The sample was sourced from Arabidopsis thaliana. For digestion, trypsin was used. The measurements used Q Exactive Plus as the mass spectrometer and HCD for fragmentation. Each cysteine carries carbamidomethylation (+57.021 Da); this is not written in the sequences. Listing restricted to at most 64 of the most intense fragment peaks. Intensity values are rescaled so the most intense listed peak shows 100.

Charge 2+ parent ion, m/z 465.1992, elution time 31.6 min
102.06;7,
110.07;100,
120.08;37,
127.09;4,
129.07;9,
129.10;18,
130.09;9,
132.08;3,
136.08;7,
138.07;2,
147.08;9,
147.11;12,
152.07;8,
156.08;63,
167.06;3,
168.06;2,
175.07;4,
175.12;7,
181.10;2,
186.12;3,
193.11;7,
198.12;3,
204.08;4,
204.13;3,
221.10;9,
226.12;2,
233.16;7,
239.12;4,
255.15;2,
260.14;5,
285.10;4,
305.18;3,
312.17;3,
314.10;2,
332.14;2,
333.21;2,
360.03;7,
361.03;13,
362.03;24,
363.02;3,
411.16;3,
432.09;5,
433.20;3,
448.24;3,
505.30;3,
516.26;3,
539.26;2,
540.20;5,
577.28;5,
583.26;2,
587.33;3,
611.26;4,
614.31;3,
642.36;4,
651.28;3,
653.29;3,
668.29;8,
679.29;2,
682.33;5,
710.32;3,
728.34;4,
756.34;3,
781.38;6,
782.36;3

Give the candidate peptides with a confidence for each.
HM(+15.99)EGFGVH
Confidence: 0.95

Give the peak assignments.
| m/z | ion |
|---|---|
| 156.08 | y1 |
| 255.15 | y2 |
| 312.17 | y3 |
| 516.26 | y5 |
| 285.10 | b2 |
| 138.07 | y1-H2O |
| 728.34 | y7-CH4SO |
| 221.10 | b2-CH4SO |
| 611.26 | b6-CH4SO |
| 710.32 | b7-CH4SO |
| 433.20 | prec-CH4SO++ |
| 102.06 | immonium E |
| 110.07 | immonium H |
| 120.08 | immonium F |

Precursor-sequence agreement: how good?
m/z (calc) = 465.2003; error = -2.5 ppm.